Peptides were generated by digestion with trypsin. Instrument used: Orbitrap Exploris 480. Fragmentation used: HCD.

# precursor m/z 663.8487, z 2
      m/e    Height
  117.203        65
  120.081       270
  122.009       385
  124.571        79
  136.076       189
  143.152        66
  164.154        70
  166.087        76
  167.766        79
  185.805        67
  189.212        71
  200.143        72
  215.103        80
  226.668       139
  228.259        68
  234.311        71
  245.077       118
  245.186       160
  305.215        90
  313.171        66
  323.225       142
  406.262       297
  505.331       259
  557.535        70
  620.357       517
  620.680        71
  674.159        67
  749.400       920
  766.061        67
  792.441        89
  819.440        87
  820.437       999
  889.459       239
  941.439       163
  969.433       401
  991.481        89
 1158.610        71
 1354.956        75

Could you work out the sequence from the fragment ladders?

Given a precursor m/z of 663.8487 and a charge of 2+, the neutral mass equals 1325.683 Da.

For the b series, read from the N-terminus and start from a proton (1.007):
b1 406.262: +405.255 = T with the terminal +304.21
b2 505.331: +99.069 = V
b3 620.357: +115.026 = D
b4 749.400: +129.043 = E
b5 820.437: +71.037 = A
b6 969.433: +148.996 = C(+45.99)
Going from the last b ion to the whole peptide (MH+ minus water): 339.25 = an unresolved gap

That gives (tmtpro)-TVDEAC(mmts)[339.25 Da]; these steps do not settle the rest.

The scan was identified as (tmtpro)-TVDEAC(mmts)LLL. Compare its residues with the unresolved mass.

LLL weighs 339.252, for the gap of 339.25.
The peptide's calculated mass is 1325.690 Da.

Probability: 0.99
Ion assignments: 820.437 b5, 749.400 b4, 620.357 b3, 969.433 b6, 406.262 b1, 505.331 b2, 941.439 a6, 245.186 y2, 245.077 internal-DE, 305.215 intact tag, 792.441 a5, 215.103 internal-VD